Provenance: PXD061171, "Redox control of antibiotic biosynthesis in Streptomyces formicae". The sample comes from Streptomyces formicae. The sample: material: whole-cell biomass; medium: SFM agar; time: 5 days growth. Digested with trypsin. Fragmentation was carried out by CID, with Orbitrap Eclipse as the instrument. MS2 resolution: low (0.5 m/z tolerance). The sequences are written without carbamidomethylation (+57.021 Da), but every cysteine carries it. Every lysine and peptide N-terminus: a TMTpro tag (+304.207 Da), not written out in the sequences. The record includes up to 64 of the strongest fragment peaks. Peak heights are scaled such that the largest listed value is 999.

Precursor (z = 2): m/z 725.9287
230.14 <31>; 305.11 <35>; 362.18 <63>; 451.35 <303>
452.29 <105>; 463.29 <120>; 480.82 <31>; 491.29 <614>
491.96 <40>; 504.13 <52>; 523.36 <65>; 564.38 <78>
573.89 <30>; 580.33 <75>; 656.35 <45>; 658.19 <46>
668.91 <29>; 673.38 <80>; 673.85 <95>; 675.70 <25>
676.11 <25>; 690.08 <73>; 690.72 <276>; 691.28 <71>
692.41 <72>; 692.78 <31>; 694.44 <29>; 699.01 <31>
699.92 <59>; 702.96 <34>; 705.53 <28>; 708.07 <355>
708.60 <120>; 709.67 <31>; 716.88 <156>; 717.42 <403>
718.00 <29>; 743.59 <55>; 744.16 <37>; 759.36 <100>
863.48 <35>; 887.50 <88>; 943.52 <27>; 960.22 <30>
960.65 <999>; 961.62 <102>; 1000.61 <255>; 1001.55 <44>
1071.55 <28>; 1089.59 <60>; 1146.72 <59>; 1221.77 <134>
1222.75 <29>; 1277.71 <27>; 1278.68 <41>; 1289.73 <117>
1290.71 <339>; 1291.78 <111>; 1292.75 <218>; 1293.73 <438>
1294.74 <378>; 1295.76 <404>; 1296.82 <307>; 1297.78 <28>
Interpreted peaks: 451.35 y1 +K, 564.38 y2 +L, 692.41 y3 +Q, 863.48 y5 +GN, 960.65 y6 +P, 480.82 y6++, 1089.59 y7 +E, 362.18 b1 +G, 491.29 b2 +E, 759.36 b5 +PGN, 887.50 b6 +Q, 1000.61 b7 +L, 943.52 y6-NH3, 1071.55 y7-H2O, 463.29 a2, 717.42 p-H2O++, 452.29 y1 13C, 961.62 y6 13C, 1001.55 b7 13C
Leading candidate: GEPGNQLK [high]
Mods: only the fixed ones; Chemical formula: C51[13C]14H109N13[15N]4O19; Error: -0.6 ppm; Bonds covered: 6 of 7; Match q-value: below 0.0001; Organism: Streptomyces formicae; Neutral mass: 1449.843 Da